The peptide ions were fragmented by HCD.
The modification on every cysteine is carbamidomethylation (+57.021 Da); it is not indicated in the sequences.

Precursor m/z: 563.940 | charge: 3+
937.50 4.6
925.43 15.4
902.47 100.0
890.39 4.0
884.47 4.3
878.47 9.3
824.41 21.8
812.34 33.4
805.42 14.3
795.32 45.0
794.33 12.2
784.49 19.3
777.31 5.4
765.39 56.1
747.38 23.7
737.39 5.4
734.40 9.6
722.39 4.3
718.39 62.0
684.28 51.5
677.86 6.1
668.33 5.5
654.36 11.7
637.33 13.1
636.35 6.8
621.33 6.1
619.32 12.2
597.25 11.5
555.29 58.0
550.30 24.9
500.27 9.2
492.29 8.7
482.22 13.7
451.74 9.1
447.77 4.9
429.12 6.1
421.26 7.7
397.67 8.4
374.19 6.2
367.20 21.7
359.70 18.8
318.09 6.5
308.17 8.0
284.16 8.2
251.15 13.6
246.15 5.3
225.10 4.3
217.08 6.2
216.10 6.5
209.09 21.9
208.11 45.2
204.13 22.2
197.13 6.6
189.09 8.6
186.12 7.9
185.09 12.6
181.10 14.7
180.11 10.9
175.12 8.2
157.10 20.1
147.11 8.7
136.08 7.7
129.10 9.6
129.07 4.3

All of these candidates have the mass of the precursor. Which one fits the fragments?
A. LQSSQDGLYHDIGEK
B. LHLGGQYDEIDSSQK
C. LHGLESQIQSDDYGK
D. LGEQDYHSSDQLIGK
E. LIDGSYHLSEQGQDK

LHGLESQIQSDDYGK, candidate C. Looking at matched b and y ions, we get 1 for A, 3 for B, 15 for C, 2 for D and 1 for E.

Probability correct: 0.99
Ions assigned: {"765.39": "b7", "684.28": "y6", "795.32": "y7-NH3", "812.34": "y7", "550.30": "b5", "747.38": "b7-H2O", "204.13": "y2", "367.20": "y3", "925.43": "y8", "482.22": "y4", "251.15": "b2", "637.33": "b6", "619.32": "b6-H2O", "794.33": "y7-H2O", "597.25": "y5", "129.10": "y1-H2O", "878.47": "b8", "147.11": "y1", "189.09": "int(ES-CO)", "397.67": "y7-H2O(2+)", "308.17": "b3", "186.12": "y2-H2O", "136.08": "imm(Y)", "421.26": "b4", "216.10": "int(SQ)", "318.09": "int(SDD)", "217.08": "int(ES)", "374.19": "b7-H2O(2+)", "737.39": "a7"}